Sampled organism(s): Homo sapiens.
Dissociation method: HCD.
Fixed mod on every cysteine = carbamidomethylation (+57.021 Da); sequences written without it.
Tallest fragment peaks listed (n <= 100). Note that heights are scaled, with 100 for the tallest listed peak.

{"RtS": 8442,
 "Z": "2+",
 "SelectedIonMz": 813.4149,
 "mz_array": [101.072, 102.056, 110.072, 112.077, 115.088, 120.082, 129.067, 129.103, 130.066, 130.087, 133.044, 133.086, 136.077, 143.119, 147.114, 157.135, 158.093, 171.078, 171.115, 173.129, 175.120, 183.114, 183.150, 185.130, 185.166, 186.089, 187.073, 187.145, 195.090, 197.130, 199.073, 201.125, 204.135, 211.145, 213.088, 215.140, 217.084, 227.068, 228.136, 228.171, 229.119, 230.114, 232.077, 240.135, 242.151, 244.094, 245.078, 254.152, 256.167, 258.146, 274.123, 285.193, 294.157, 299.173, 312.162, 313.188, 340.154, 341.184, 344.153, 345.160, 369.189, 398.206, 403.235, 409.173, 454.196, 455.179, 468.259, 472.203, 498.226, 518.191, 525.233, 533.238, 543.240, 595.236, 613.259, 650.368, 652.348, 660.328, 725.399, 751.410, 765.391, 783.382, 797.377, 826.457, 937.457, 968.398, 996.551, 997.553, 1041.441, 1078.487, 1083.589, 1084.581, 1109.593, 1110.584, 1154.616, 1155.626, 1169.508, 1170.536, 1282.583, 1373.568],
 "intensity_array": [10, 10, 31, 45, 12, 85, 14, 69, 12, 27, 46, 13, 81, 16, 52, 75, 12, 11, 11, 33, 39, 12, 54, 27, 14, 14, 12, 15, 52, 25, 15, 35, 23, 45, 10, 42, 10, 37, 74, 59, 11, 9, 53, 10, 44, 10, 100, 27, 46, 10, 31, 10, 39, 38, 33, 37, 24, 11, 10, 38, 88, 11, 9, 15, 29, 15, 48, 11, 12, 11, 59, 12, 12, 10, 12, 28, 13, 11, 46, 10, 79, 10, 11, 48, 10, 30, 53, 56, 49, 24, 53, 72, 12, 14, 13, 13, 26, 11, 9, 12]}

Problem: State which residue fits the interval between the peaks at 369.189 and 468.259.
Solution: The gap is 99.070, which matches valine (V), residue mass 99.068.

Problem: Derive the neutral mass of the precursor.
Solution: Multiplying (m/z − 1.00728) by 2 gives a neutral mass of 1624.815 Da.

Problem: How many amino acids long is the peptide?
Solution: Residue count: 17.

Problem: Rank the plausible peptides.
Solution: EDLNASGLTGSIVGHVG
Reliability: confident
Alternative assignments: -

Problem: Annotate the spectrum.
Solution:
245.078 → b2
369.189 → y4
525.233 → b5-H2O
997.553 → y11 isotope
996.551 → y11
1083.589 → y12
468.259 → y5
826.457 → y9
725.399 → y8
294.157 → y3-H2O
299.173 → int. LNA
227.068 → b2-H2O
312.162 → y3
110.072 → imm. H
454.196 → b4-H2O
650.368 → y7-H2O
340.154 → b3-H2O
455.179 → b4-NH3
1155.626 → y13 isotope
1154.616 → y13
543.240 → b5
472.203 → b4
102.056 → a1
258.146 → int. SGL
240.135 → int. SGL-H2O
217.084 → a2

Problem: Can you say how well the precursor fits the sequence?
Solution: The theoretical value, m/z 813.4101, yields a relative error of +5.9 ppm.

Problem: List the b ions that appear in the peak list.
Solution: b2, b4 and b5.

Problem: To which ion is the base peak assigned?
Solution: m/z 245.078, ion b2, the first 2 residues (ED), charge 1+.

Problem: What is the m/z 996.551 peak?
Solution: That's y11 at m/z 996.551, in other words the last 11 residues (GLTGSIVGHVG), charge 1+.